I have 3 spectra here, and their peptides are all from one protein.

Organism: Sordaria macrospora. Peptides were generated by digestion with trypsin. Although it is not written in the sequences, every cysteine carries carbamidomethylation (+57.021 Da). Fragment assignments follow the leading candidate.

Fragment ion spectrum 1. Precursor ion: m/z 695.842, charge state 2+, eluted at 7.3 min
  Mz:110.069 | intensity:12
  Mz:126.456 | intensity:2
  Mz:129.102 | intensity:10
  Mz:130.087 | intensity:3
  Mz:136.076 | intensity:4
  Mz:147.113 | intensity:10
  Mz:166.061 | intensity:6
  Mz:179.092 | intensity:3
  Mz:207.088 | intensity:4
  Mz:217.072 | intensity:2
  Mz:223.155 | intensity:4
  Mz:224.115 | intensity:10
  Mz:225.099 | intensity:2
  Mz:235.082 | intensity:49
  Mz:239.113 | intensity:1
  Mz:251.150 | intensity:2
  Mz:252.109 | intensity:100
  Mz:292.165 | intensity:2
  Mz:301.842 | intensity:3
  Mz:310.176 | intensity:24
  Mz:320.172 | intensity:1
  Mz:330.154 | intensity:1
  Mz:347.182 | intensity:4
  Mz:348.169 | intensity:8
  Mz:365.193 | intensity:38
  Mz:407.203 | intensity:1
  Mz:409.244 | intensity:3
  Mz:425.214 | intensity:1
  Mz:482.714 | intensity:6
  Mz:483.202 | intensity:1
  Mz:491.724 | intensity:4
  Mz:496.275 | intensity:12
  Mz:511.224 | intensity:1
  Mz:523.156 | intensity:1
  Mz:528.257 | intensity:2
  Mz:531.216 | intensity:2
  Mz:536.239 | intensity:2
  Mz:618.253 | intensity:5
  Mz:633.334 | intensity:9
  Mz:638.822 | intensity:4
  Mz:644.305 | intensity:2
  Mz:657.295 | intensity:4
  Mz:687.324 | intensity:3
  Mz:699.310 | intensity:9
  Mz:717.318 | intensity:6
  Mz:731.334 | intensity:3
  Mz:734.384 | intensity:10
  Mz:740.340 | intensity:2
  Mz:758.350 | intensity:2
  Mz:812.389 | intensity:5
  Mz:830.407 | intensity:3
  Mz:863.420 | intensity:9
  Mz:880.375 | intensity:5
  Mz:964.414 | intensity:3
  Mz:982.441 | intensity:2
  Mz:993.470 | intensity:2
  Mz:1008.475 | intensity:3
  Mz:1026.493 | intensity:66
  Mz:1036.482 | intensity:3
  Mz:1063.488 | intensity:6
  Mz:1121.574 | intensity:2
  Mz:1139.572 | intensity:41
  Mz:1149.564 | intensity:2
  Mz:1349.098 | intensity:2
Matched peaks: 147.11 y1+ +K; 310.18 y2+ +Y; 409.24 y3+ +V; 496.28 y4+ +S; 633.33 y5+ +H; 734.38 y6+ +T; 863.42 y7+ +E; 1026.49 y8+ +Y; 1139.57 y9+ +I; 638.82 y10++ +H; 252.11 b2+ +NH; 365.19 b3+ +I; 528.26 b4+ +Y; 657.30 b5+ +E; 758.35 b6+ +T; 982.44 b8+ +HS; 491.72 b8++; 129.10 y1-H2O+; 130.09 y1-NH3+; 292.17 y2-H2O+; 1008.48 y8-H2O+; 1121.57 y9-H2O+; 235.08 b2-NH3+; 347.18 b3-H2O+; 348.17 b3-NH3+; 511.22 b4-NH3+; 740.34 b6-H2O+; 964.41 b8-H2O+; 482.71 b8-H2O++; 483.20 b8-NH3++; 1063.49 b9-H2O+; 224.12 a2+; 687.32 precursor-NH3++; 207.09 internal-HS-H2O; 223.16 internal-HI-CO; 225.10 internal-HS; 239.11 internal-TH; 251.15 internal-HI; 425.21 internal-THSV; 531.22 internal-YETH; 110.07 immonium H; 136.08 immonium Y
Rank 1: NHIYETHSVYK
Reliability: confident

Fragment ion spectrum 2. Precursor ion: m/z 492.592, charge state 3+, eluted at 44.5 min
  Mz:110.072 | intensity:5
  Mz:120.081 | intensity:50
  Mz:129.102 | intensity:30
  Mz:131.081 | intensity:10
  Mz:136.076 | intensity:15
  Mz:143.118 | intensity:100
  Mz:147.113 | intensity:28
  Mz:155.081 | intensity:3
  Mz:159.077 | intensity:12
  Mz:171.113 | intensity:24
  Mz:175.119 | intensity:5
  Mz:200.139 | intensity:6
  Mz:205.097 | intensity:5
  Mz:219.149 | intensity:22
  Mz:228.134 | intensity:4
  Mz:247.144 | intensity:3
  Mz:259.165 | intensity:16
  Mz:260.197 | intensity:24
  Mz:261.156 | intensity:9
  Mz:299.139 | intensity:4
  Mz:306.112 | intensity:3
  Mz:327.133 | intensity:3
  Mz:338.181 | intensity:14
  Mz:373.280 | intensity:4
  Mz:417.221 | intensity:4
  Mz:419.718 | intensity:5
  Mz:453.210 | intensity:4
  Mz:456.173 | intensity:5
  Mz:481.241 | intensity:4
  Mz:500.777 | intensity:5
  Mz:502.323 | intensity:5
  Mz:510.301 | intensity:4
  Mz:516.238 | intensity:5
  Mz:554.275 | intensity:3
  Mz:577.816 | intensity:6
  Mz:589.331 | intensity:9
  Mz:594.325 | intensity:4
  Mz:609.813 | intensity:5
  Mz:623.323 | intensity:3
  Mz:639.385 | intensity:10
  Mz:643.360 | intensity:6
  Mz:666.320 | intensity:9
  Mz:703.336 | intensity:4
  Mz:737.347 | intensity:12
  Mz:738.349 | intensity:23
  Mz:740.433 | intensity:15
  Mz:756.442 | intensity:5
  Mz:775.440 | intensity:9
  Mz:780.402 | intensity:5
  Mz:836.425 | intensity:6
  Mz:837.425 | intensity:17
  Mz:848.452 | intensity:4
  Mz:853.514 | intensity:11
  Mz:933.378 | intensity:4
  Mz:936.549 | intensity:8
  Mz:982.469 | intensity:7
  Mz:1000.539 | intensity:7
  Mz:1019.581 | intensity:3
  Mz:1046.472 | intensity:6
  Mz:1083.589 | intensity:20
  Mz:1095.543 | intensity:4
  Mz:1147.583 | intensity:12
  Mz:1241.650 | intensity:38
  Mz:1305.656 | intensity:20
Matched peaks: 147.11 y1+ +K; 260.20 y2+ +I; 373.28 y3+ +L; 502.32 y4+ +E; 639.39 y5+ +H; 740.43 y6+ +T; 853.51 y7+ +L; 1000.54 y8+ +M[+15.9949]; 500.78 y8++; 1147.58 y9+ +M[+15.9949]; 609.81 y10++ +A; 1305.66 y11+ +S; 171.11 b2+ +GL; 129.10 y1-H2O+; 936.55 y8-CH4SO+; 1083.59 y9-CH4SO+; 577.82 y10-CH4SO++; 1241.65 y11-CH4SO+; 143.12 a2+; 306.11 internal-SAM[+15.9949]; 481.24 internal-LTHE; 110.07 immonium H
Rank 1: GLSAM[+15.9949]M[+15.9949]LTHELIK
Reliability: confident

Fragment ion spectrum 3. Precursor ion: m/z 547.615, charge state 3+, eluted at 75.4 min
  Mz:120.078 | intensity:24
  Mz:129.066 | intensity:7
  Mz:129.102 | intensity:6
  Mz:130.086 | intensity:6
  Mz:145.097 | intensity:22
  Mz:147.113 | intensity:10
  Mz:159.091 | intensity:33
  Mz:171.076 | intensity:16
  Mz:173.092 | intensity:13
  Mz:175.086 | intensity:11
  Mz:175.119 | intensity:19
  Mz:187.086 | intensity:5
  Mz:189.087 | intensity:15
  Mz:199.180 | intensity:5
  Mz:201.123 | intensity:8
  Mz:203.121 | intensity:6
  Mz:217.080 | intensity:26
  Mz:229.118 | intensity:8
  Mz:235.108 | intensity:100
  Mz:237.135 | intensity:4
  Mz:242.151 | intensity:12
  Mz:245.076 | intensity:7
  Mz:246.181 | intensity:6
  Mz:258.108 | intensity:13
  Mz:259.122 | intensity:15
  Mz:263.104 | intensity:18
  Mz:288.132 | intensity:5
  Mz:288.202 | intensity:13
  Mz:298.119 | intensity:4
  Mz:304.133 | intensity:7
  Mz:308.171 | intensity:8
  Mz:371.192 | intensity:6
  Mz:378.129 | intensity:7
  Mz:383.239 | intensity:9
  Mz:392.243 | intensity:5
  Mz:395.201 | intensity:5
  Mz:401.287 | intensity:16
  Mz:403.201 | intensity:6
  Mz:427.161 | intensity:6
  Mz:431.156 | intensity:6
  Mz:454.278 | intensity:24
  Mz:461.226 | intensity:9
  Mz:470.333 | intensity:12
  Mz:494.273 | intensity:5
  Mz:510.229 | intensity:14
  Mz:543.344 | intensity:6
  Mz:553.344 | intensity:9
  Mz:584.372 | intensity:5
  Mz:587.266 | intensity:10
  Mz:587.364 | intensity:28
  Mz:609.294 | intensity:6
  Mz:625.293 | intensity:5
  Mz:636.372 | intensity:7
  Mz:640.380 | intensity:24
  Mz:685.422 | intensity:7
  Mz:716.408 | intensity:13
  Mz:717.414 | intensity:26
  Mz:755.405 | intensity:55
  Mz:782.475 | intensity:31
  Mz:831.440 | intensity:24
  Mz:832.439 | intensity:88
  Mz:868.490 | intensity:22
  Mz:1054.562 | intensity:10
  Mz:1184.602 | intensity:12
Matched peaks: 147.11 y1+ +K; 246.18 y2+ +V; 383.24 y3+ +H; 454.28 y4+ +A; 553.34 y5+ +V; 640.38 y6+ +S; 755.41 y7+ +D; 868.49 y8+ +L; 1054.56 y9+ +W; 217.08 b2+ +TD; 587.27 b5+ +IQE; 129.10 y1-H2O+; 130.09 y1-NH3+; 189.09 a2+; 308.17 internal-VAH; 371.19 internal-IQE; 395.20 internal-SVAH; 159.09 immonium W
Rank 1: TDIQEWLDSVAHVK
Reliability: confident
Likely co-fragmented peptide: DFDEWILR (2+), giving 175.12 y1+; 263.10 b2+; 288.20 y2+; 378.13 b3+; 401.29 y3+; 587.36 y4+; 716.41 y5+; 831.44 y6+

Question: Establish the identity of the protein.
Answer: Uncharacterized protein (SMACR_03150, A0A8S9A186).

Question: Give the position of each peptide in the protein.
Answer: GLSAMMLTHELIK (18-30), NHIYETHSVYK (188-198), TDIQEWLDSVAHVK (221-234).

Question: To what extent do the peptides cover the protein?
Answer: 38 of 289 residues covered (13%).